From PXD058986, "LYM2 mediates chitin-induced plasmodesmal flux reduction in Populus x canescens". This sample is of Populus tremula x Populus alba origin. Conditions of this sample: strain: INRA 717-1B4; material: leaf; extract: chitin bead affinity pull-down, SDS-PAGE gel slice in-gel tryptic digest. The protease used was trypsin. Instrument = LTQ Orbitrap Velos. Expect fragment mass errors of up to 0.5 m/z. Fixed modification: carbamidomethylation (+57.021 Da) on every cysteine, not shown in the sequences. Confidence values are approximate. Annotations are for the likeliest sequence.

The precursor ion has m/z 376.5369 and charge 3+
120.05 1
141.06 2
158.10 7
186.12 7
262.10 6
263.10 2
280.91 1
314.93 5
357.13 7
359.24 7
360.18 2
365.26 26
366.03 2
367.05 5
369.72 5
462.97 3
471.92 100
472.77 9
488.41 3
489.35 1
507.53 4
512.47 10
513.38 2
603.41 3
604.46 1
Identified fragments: y8²⁺ 471.92 | y9²⁺ 507.53 | b2 186.12 | imm. F 120.05
Suggested sequence: NAPTAITFHR, probability 0.90
Modified residues: none
Molecular formula: C50H78N16O14
Theoretical neutral mass: 1126.5883 Da
Intensity explained: 51%
Cleavages seen: 2 of 9
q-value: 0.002
Source protein: endo-polygalacturonase (D5086_0000218460, A0A4U5P6K3)
Location: 174-183
Observed mass: 1126.589 Da